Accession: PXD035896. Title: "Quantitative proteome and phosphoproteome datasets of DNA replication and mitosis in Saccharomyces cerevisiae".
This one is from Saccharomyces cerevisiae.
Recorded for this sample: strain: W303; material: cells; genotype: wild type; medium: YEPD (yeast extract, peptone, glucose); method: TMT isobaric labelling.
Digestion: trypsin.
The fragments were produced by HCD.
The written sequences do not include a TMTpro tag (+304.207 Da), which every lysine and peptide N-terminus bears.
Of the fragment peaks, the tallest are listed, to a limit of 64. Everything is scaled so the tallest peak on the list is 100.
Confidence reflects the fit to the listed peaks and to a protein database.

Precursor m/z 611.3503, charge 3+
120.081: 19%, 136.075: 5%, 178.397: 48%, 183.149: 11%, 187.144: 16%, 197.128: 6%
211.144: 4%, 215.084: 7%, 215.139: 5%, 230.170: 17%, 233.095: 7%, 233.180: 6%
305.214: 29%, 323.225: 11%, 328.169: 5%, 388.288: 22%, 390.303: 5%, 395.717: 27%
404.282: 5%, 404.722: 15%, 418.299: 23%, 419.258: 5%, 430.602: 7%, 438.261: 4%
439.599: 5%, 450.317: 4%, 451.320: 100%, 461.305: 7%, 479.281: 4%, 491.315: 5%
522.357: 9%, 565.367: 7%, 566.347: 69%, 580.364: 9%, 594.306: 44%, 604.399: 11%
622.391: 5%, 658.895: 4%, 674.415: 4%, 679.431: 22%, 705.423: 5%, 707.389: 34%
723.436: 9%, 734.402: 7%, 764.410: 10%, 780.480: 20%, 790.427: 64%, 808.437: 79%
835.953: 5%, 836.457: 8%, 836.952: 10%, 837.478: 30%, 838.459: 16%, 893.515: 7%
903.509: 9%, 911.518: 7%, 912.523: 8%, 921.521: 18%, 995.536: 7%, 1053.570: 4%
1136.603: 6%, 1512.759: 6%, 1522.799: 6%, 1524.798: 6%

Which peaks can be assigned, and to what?
451.320 is y1 | 808.437 is b5 | 566.347 is y2 | 790.427 is b5-H2O | 594.306 is b3 | 707.389 is b4 | 305.214 is whole tag | 679.431 is y3 | 780.480 is y4 | 921.521 is b6 | 187.144 is internal LT-CO | 903.509 is b6-H2O | 893.515 is y5-H2O | 233.095 is internal MT | 215.084 is internal MT-H2O | 911.518 is y5 | 197.128 is internal LT-H2O | 215.139 is internal LT | 479.281 is b2

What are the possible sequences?
SSDLTIMTLDK
Chance of being right: 99%
Also possible: -

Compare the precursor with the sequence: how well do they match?
m/z (calc) = 611.3492; error = +1.8 ppm.

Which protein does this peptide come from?
Small ribosomal subunit protein mS26 (PET123, P17558), residues 148 to 158.